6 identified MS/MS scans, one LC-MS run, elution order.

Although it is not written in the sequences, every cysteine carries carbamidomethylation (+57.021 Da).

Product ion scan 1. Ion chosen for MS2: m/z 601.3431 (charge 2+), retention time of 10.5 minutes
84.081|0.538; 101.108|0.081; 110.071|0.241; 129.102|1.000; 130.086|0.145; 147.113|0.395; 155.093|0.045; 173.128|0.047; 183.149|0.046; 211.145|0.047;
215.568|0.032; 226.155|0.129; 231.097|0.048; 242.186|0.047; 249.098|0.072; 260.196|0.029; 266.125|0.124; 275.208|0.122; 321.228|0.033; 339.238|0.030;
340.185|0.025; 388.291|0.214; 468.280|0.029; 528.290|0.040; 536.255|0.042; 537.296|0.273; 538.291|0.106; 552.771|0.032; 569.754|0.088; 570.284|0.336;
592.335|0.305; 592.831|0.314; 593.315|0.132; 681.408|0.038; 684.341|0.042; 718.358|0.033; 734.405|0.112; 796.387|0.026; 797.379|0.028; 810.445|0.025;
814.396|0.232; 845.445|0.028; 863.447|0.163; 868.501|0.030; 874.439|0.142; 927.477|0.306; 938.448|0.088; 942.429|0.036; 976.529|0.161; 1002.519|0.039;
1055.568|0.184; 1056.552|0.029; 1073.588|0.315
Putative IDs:
- KEEAVQELKK - fairly high, 90%
Fragment assignments: 147.113 y1 +K; 275.208 y2 +K; 388.291 y3 +L; 1073.588 y9; 537.296 y9 2+; 814.396 b7; 927.477 b8 +L; 1055.568 b9 +K; 528.290 b9 2+; 129.102 y1-H2O; 130.086 y1-NH3; 1056.552 y9-NH3; 796.387 b7-H2O; 101.108 a1; 592.335 precursor-H2O 2+; 592.831 precursor-NH3 2+; 242.186 LK internal; 84.081 K-NH3 immonium

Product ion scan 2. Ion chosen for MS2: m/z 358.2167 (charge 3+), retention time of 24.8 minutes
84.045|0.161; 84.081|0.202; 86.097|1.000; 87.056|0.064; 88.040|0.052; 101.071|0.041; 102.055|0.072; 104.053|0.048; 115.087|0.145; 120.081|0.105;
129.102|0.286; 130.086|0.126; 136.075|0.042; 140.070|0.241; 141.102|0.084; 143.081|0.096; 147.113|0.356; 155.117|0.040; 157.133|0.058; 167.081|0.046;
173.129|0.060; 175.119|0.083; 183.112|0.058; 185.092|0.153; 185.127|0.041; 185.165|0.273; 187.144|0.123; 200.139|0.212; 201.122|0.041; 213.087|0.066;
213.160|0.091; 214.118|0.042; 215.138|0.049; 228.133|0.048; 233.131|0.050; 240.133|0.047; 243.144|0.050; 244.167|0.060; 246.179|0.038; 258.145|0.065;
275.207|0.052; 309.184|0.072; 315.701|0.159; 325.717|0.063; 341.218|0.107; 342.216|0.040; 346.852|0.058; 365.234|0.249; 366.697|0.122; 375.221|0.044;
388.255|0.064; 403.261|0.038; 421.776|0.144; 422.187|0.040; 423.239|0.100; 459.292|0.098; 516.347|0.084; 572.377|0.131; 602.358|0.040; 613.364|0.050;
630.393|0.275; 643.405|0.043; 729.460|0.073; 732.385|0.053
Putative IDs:
- ETLVNLQKK - high, 99%
Fragment assignments: 147.113 y1 +K; 275.207 y2 +K; 403.261 y3 +Q; 516.347 y4 +L; 630.393 y5 +N; 315.701 y5 2+; 729.460 y6 +V; 365.234 y6 2+; 421.776 y7 2+ +L; 129.102 y1-H2O; 130.086 y1-NH3; 613.364 y5-NH3; 213.087 b2-H2O; 102.055 a1; 84.045 E-H2O immonium; 84.081 K-NH3 immonium; 86.097 L/I immonium; 87.056 N immonium; 101.071 Q immonium

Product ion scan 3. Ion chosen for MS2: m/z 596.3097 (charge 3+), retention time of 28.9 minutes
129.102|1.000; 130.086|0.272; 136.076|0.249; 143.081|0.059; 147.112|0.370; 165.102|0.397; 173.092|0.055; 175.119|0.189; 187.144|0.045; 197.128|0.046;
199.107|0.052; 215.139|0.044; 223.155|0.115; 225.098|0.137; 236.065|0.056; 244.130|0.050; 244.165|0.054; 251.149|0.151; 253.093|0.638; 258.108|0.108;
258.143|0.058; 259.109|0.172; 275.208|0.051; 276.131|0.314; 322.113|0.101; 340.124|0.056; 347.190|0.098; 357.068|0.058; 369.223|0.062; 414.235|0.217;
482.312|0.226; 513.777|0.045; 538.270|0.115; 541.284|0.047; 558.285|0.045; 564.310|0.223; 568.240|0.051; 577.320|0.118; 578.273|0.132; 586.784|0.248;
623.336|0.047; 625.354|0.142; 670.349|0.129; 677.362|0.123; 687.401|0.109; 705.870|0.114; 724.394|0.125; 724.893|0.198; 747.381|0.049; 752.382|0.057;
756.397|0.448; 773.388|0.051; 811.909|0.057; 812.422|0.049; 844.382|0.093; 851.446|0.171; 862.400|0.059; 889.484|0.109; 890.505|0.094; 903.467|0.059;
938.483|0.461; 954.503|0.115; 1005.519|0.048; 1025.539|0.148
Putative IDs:
- FQTAADKASFM(ox)GQLKK - high, 99%
Fragment assignments: 147.112 y1 +K; 275.208 y2 +K; 954.503 y8; 1025.539 y9 +A; 577.320 y10 2+ +K; 670.349 y12 2+ +AD; 705.870 y13 2+ +A; 756.397 y14 2+ +T; 276.131 b2 +FQ; 129.102 y1-H2O; 130.086 y1-NH3; 890.505 y8-CH4SO; 724.394 y14-CH4SO 2+; 747.381 y14-H2O 2+; 259.109 b2-NH3; 811.909 b15-H2O 2+; 244.130 TAA internal; 258.108 AAD internal; 724.893 y14-CH4SO 2+ 13C
Apparently also in the isolation window: DHSVELYAEK [z=2] - 253.093 b2; 340.124 b3; 347.190 y3; 623.336 y5; 752.382 y6; 844.382 b7; 851.446 y7; 938.483 y8

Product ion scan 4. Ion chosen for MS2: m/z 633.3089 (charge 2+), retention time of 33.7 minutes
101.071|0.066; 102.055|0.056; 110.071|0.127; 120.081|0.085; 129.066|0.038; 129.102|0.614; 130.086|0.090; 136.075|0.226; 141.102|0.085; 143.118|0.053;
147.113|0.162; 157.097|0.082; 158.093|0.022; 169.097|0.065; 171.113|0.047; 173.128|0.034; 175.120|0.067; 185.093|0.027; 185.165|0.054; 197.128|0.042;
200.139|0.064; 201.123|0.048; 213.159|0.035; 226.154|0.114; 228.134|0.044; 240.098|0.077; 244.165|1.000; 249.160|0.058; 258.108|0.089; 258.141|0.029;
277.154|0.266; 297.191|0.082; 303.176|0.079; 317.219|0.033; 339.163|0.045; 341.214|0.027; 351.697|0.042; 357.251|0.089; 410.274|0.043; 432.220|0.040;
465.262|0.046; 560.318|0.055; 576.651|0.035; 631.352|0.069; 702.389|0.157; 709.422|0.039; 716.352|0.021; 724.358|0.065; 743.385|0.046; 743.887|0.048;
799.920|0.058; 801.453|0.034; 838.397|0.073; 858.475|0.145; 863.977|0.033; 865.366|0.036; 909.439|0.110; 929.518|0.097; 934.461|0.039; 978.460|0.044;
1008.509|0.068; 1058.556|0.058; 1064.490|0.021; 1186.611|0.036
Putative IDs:
- EQVANSSFVER - fairly high, 90%
Fragment assignments: 175.120 y1 +R; 724.358 y6; 838.397 y7 +N; 909.439 y8 +A; 1008.509 y9 +V; 258.108 b2 +EQ; 158.093 y1-NH3; 240.098 b2-H2O; 339.163 b3-H2O; 102.055 a1; 101.071 Q immonium; 120.081 F immonium

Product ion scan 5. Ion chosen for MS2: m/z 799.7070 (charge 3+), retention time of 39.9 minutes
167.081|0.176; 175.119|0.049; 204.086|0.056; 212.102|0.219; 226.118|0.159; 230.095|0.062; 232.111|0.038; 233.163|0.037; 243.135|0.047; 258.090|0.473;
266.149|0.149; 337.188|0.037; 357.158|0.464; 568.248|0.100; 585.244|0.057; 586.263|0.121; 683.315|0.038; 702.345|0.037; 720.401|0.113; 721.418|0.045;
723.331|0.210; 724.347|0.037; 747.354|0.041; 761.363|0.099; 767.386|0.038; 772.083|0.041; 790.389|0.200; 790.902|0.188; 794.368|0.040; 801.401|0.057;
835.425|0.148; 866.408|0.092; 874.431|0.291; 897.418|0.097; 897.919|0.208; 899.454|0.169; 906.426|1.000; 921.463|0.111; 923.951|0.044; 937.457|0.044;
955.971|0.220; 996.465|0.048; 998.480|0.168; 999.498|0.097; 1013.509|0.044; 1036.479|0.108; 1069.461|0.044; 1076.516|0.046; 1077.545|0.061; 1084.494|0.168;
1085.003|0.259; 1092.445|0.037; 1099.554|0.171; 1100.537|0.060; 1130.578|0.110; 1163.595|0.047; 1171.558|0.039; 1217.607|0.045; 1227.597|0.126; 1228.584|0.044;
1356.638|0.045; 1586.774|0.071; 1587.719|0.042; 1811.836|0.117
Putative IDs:
- GTAPCVPQTEEGATYDAM(ox)LNKK - fairly high, 90%
Fragment assignments: 720.401 y6; 835.425 y7 +D; 998.480 y8 +Y; 1099.554 y9 +T; 1227.597 y11 +GA; 1356.638 y12 +E; 1811.836 y16; 906.426 y16 2+; 955.971 y17 2+ +V; 1084.494 y19 2+ +PC; 723.331 y19 3+; 586.263 b6; 683.315 b7 +P; 1163.595 y11-CH4SO; 897.418 y16-H2O 2+; 897.919 y16-NH3 2+; 212.102 b3-H2O; 568.248 b6-H2O; 357.158 PCV internal; 585.244 PQTEE internal; 1085.003 y19 2+ 13C

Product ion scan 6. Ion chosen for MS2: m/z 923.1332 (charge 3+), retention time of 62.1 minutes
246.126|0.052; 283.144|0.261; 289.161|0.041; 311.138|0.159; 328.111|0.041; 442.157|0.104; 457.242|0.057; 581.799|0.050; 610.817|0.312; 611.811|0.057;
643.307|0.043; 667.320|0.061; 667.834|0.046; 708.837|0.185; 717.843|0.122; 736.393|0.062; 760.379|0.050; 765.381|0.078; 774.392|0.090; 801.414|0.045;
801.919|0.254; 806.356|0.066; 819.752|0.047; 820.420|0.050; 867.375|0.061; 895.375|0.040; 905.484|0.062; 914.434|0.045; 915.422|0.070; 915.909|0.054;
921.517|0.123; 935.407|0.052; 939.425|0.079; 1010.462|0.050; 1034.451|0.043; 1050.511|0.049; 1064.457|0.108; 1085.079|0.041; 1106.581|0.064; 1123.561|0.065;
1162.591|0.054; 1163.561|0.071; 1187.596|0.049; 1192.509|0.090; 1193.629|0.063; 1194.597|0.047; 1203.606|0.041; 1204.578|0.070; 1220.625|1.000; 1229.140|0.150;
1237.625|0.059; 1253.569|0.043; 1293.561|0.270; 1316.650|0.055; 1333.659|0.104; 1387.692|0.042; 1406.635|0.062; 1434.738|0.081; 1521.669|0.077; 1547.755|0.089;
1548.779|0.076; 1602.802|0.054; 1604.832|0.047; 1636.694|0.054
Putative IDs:
- YFAGCADKIHGLTIPSDGKEFALTR - fairly high, 90%
Fragment assignments: 736.393 y6; 921.517 y8 +GK; 1123.561 y10 +SD; 1220.625 y11 +P; 610.817 y11 2+; 1434.738 y13 +TI; 1085.079 y20 2+; 1193.629 y22 2+ +GC; 1229.140 y23 2+ +A; 819.752 y23 3+; 311.138 b2 +YF; 1333.659 b12; 667.320 b12 2+; 717.843 b13 2+ +T; 1547.755 b14 +I; 774.392 b14 2+; 1203.606 y11-NH3; 895.375 b8-H2O; 708.837 b13-H2O 2+; 765.381 b14-H2O 2+; 915.422 b17-NH3 2+; 1237.625 b23-H2O 2+; 283.144 a2

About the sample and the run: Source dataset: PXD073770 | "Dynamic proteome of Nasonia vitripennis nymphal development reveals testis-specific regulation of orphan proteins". Species: Nasonia vitripennis. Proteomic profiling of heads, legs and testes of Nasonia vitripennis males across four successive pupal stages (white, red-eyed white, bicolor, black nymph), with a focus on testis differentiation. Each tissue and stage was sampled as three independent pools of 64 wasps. Digestion protease: trypsin. Data were collected on Q Exactive HF.